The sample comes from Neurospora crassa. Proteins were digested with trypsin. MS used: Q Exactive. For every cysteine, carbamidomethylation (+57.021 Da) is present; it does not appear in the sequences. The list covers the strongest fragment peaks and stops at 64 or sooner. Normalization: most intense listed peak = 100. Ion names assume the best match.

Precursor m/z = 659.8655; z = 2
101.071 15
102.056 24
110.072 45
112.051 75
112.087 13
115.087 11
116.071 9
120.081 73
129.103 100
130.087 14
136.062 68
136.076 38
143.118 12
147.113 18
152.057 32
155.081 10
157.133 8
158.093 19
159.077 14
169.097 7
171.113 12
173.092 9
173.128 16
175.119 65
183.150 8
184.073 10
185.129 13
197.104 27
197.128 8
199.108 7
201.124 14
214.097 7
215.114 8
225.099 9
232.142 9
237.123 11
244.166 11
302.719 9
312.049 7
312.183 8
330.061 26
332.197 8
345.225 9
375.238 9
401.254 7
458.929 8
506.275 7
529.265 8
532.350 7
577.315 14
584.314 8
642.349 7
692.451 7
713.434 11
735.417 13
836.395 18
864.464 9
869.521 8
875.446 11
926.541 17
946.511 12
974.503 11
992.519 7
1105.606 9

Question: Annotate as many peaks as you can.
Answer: {"175.119": "y1 +R", "232.142": "y2 +G", "345.225": "y3 +I", "735.417": "y6 +YQV", "864.464": "y7 +E", "992.519": "y8 +Q", "1105.606": "y9 +L", "584.314": "b5", "875.446": "b7 +YQ", "974.503": "b8 +V", "158.093": "y1-NH3", "215.114": "y2-NH3", "197.104": "b2-NH3", "946.511": "a8", "101.071": "Imm-Q", "102.056": "Imm-E", "112.087": "Imm-R-NH3", "136.076": "Imm-Y"}

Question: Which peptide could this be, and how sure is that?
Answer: GRLQEYQVIGR (0.99)

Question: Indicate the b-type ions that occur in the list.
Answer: b5, b7 and b8.